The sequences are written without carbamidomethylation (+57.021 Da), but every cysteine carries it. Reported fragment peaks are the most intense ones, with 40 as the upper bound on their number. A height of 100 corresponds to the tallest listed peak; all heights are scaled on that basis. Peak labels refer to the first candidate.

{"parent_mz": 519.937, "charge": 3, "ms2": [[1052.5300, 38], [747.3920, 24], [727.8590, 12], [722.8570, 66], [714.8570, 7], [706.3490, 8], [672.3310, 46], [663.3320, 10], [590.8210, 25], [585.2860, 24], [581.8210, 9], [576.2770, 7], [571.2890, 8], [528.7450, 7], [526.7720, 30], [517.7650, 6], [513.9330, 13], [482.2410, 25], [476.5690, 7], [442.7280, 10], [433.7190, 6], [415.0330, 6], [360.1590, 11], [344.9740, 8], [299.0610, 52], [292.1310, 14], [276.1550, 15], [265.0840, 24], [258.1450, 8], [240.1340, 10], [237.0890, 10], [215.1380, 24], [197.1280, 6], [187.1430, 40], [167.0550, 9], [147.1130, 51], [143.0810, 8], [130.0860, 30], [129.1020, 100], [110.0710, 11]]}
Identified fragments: 147.1130 y1 +K, 276.1550 y2 +E, 747.3920 y7, 442.7280 y8^2 +H, 1052.5300 y10 +PA, 526.7720 y10^2, 590.8210 y11^2 +K, 672.3310 y12^2 +M(+31.99), 722.8570 y13^2 +T, 482.2410 y13^3, 215.1380 b2 +LT, 585.2860 b11^2, 706.3490 b13^2 +IE, 129.1020 y1-H2O, 130.0860 y1-NH3, 258.1450 y2-H2O, 433.7190 y8-H2O^2, 517.7650 y10-H2O^2, 581.8210 y11-H2O^2, 663.3320 y12-H2O^2, 197.1280 b2-H2O, 360.1590 b3-H2O, 576.2770 b11-H2O^2, 187.1430 a2, 513.9330 parent-H2O^3, 237.0890 int(TM(+31.99)-CO), 265.0840 int(TM(+31.99)), 292.1310 int(M(+31.99)K), 110.0710 immonium H
Top hit: LTM(+31.99)KPAHTEGAIEK (prob. 90%)
Calculated monoisotopic mass: 1556.7868 Da | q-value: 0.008 | Measured neutral mass: 1556.789 Da | Order not fixed by the main ion series: P5-A6, T8-A11

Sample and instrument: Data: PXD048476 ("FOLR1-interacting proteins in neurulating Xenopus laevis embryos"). Origin (species): Xenopus laevis. The study asks how folate receptor 1 (FOLR1) acts during neural tube formation beyond its role in folate transport. FOLR1 was immunoprecipitated from lysates of neurulating Xenopus laevis embryos, and the co-precipitated proteins were identified by LC-MS/MS. Control immunoprecipitations used anti-GFP antibody or normal rabbit IgG. The protein sample was treated with trypsin for digestion. These spectra were measured on Q Exactive.